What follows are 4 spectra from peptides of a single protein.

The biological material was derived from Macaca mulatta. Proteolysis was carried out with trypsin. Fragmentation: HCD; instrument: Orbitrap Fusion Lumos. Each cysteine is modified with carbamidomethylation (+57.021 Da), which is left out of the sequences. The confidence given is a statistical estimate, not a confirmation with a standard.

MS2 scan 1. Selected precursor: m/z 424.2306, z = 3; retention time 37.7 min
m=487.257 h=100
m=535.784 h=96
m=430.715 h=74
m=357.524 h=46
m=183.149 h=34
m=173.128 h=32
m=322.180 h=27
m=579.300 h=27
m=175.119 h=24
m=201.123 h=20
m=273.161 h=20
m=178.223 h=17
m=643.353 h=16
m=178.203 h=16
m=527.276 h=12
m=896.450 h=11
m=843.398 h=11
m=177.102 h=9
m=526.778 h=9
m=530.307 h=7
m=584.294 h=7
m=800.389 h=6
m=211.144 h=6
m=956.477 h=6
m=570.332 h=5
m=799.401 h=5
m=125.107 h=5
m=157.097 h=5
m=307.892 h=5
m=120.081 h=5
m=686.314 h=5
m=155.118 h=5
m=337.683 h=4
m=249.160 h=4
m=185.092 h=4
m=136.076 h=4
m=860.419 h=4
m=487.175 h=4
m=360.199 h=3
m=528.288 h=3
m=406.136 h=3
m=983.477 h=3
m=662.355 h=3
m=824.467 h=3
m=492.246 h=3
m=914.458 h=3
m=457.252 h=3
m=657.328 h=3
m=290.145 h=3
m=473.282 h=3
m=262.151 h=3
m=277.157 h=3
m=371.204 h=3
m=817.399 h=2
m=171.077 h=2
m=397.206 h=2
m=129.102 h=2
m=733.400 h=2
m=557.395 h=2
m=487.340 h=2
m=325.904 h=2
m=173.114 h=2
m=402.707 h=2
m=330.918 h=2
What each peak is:
487.257  y8²⁺
535.784  y9²⁺
430.715  y7²⁺
357.524  y9³⁺
183.149  internal-PL-CO
173.128  a2
579.300  y10²⁺
175.119  y1
201.123  b2
273.161  y4²⁺
843.398  y7-NH3
526.778  y9-H2O²⁺
211.144  internal-PL
956.477  y8-NH3
157.097  internal-SP-CO
337.683  y5²⁺
185.092  internal-SP
860.419  y7
528.288  y4-NH3
657.328  y5-NH3
290.145  y2
371.204  internal-VRD
397.206  internal-PLGE
Best candidate: LSPLGEEVRDR, probability 0.99

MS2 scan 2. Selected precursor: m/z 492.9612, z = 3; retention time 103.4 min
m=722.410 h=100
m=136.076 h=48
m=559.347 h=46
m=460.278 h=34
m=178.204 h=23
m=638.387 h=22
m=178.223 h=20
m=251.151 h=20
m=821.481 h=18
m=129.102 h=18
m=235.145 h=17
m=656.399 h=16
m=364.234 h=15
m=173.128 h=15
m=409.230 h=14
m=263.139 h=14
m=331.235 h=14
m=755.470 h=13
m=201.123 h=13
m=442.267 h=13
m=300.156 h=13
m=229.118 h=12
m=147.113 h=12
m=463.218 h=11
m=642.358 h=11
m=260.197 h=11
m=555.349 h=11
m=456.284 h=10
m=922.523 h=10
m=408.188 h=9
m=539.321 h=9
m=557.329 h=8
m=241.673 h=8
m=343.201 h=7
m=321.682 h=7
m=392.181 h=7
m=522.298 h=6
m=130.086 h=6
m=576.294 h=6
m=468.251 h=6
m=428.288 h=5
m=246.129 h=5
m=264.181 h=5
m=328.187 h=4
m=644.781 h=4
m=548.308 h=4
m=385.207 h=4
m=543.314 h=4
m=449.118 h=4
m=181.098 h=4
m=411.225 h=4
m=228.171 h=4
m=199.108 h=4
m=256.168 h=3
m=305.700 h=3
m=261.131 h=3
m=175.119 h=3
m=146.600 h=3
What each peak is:
722.410  y6
136.076  imm. Y
559.347  y5
460.278  y4
638.387  b6-H2O
821.481  y7
129.102  y1-H2O
235.145  internal-VY-CO
656.399  b6
173.128  internal-VT-CO
263.139  internal-VY
331.235  y3
755.470  b7
201.123  internal-VT
442.267  y4-H2O
300.156  internal-VEA
229.118  internal-DL
147.113  y1
463.218  internal-YVEA
260.197  y2
555.349  b5
456.284  b4
922.523  y8
343.201  b3
392.181  internal-YVE
130.086  y1-NH3
428.288  a4
328.187  internal-DLV
228.171  b2
Best candidate: VKDLVTVYVEALK, probability 0.99

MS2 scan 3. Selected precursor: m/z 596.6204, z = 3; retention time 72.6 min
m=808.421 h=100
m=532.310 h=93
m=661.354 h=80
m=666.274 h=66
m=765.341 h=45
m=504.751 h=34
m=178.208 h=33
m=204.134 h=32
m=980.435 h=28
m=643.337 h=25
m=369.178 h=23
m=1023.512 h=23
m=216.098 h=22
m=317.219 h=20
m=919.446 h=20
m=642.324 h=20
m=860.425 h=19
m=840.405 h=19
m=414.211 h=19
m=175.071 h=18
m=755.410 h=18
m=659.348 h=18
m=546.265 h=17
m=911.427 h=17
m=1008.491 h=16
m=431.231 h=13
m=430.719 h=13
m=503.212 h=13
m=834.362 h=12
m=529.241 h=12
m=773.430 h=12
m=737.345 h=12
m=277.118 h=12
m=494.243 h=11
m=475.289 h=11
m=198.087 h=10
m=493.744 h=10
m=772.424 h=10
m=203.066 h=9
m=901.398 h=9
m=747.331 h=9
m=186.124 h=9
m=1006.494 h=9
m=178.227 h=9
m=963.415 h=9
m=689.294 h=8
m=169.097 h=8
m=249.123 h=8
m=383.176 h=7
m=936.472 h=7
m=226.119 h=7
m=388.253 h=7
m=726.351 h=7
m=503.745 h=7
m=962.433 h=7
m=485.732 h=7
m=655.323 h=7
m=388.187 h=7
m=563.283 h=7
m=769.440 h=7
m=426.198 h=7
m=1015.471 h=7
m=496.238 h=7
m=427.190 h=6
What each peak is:
808.421  y8
532.310  y6
661.354  y7
666.274  b6
765.341  b7
204.134  y2
980.435  b9
1023.512  y10
216.098  internal-SQ
317.219  y3
919.446  y9-NH3
175.071  a2
503.212  b5
834.362  b8-H2O
737.345  a7
277.118  internal-FE
475.289  y5
198.087  internal-SQ-H2O
203.066  b2
747.331  b7-H2O
186.124  y2-H2O
1006.494  y10-NH3
963.415  b9-NH3
249.123  internal-FE-CO
383.176  b7²⁺
936.472  y9
388.253  y4
503.745  y10-NH3²⁺
962.433  b9-H2O
388.187  b4
Best candidate: DSGKDYVSQFEGSALGK, probability 0.99

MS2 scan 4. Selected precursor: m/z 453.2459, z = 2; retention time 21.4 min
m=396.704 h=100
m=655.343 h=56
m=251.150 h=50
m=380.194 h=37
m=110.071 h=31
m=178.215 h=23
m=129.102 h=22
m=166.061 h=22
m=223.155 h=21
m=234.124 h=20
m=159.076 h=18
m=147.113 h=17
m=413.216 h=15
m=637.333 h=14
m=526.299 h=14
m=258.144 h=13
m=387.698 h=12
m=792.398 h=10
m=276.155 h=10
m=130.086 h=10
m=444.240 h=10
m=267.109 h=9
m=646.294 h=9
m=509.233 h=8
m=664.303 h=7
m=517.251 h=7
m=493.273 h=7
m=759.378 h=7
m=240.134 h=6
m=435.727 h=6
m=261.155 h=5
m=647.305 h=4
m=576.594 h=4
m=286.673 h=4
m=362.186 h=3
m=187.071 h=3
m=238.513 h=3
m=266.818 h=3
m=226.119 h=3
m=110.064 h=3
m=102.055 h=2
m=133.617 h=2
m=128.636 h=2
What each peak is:
396.704  y6²⁺
655.343  y5
251.150  b2
380.194  b3
110.071  imm. H
129.102  y1-H2O
223.155  a2
147.113  y1
413.216  y3
637.333  y5-H2O
526.299  y4
258.144  y2-H2O
387.698  y6-H2O²⁺
792.398  y6
276.155  y2
130.086  y1-NH3
444.240  parent-H2O²⁺
267.109  internal-HE
509.233  internal-ELHE
517.251  internal-HELH
493.273  b4
759.378  b6
362.186  b3-H2O
102.055  imm. E
Best candidate: LHELHEK, probability 0.99

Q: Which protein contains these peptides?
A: Apolipoprotein A-I (APOA1, F7FQM7).

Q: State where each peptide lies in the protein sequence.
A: VKDLVTVYVEALK (35-47), DSGKDYVSQFEGSALGK (48-64), LHELHEK (158-164), LSPLGEEVRDR (165-175).

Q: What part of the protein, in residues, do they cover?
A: covered=48; length=267 residues; coverage=18%